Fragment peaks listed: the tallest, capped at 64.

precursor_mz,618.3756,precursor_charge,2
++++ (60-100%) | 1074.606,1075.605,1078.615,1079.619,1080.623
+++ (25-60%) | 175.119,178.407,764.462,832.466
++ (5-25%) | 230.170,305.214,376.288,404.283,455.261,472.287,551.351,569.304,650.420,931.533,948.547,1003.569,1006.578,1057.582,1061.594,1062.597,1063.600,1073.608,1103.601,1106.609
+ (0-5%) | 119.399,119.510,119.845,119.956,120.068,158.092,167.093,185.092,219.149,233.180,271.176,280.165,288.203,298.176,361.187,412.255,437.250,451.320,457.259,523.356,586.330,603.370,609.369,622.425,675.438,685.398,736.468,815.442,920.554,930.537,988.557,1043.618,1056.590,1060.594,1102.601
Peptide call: [TMTpro]-VFVNPSLR
Confidence in the match: 99%
Alternative assignments: nothing close
PTMs: a TMTpro tag on the N-terminus; Share of listed intensity explained: 31%; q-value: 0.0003; Protein: Peptide deformylase, mitochondrial (PDF, Q9HBH1); Position in protein: 152-159; Species: Homo sapiens; Observed mass: 1234.737 Da
Annotation: 764.462 = b4, 832.466 = y7, 175.119 = y1, 404.283 = b1, 551.351 = b2, 650.420 = b3, 455.261 = y4-NH3, 472.287 = y4, 569.304 = y5-NH3, 376.288 = a1, 305.214 = intact tag, 948.547 = b6, 586.330 = y5, 685.398 = y6, 930.537 = b6-H2O, 271.176 = y2-NH3, 288.203 = y2, 609.369 = parent-H2O++, 158.092 = y1-NH3, 736.468 = a4, 622.425 = a3, 361.187 = internal FVN, 280.165 = internal PSL-H2O, 1043.618 = b7-H2O, 523.356 = a2, 920.554 = a6, 298.176 = internal PSL, 815.442 = y7-NH3

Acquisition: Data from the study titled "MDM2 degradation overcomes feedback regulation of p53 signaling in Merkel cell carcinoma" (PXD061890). Source organism: Homo sapiens. The enzyme used for digestion was trypsin. Tandem mass spectra were obtained on Orbitrap Fusion Lumos by means of HCD fragmentation.